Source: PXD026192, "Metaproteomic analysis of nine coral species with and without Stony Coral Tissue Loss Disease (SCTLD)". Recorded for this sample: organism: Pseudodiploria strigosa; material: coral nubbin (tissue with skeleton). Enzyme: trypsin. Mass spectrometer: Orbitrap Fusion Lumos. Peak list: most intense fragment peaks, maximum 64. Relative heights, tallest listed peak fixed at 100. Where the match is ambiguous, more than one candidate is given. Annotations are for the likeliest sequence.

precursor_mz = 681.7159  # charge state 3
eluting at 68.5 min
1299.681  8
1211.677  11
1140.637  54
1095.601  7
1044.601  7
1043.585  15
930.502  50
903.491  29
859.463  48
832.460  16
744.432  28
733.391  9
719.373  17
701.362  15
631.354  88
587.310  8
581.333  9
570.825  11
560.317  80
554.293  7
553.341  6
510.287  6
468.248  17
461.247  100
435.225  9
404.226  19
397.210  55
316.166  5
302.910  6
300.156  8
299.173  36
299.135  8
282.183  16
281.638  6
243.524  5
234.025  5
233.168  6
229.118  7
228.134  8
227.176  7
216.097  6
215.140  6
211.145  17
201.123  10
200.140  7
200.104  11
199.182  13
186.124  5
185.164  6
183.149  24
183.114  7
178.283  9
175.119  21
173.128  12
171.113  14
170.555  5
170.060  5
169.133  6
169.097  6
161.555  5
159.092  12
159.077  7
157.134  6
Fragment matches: 175.119 = y_1 +R | 404.226 = y_4 +AAS | 461.247 = y_5 +G | 560.317 = y_6 +V | 631.354 = y_7 +A | 744.432 = y_8 +L | 859.463 = y_9 +D | 930.502 = y_10 +A | 1043.585 = y_11 +L | 1140.637 = y_12 +P | 570.825 = y_12(2+) | 1211.677 = y_13 +A | 171.113 = b_2 +VA | 299.173 = b_3 +Q | 719.373 = b_7 | 832.460 = b_8 +L | 903.491 = b_9 +A | 316.166 = y_3-17 | 468.248 = b_5-17 | 554.293 = b_6-18 | 701.362 = b_7-18 | 159.077 = int(AS) | 169.097 = int(AP) | 183.149 = int(PL-28) | 200.104 = int(AQ) | 200.140 = int(QV-28) | 201.123 = int(DL-28) | 211.145 = int(PL) | 228.134 = int(QV) | 229.118 = int(DL) | 282.183 = int(LAP) | 300.156 = int(LAD) | 397.210 = int(PLAD) | 435.225 = int(SSFL) | 581.333 = int(PLADLA)
Top hit: VAQVSSFLAPLADLAVGAASR
Match confidence: 0.99
Cleavages seen: 14 of 20
Residues whose order the peaks leave open: V1-A2, V4-F7, A18-S20